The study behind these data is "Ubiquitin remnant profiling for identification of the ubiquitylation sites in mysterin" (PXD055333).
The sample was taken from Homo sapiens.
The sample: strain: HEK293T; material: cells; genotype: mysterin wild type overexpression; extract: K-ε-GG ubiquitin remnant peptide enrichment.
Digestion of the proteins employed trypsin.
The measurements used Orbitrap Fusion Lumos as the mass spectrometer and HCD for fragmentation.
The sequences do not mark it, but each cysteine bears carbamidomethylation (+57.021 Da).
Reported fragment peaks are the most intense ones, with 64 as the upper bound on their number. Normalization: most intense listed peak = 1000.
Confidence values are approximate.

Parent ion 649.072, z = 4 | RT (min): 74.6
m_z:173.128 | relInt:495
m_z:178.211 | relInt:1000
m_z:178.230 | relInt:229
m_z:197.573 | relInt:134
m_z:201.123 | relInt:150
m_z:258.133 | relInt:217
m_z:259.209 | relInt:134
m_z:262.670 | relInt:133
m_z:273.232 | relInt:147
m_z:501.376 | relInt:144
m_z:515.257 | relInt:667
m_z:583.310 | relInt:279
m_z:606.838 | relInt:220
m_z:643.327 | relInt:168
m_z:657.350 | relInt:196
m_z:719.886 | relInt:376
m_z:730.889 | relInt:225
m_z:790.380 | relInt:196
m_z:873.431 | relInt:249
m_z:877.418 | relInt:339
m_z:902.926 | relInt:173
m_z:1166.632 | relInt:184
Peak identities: 515.257 (y4+), 258.133 (y4++), 643.327 (y5+), 790.380 (y6+), 877.418 (y7+), 583.310 (b9++)
Likeliest peptide: LK[GG]EHLTESLFFEQSFQPENR (0.90)
Modified residues: a diglycine remnant of ubiquitin on K2 | Theoretical neutral mass: 2592.2609 Da | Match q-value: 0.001 | Source protein: Motile sperm domain-containing protein 1 (MOSPD1, Q9UJG1) | Location: 133-152 | Taxon: Homo sapiens | Order not fixed by the main ion series: L1-L9, F10-Q13, P17-R20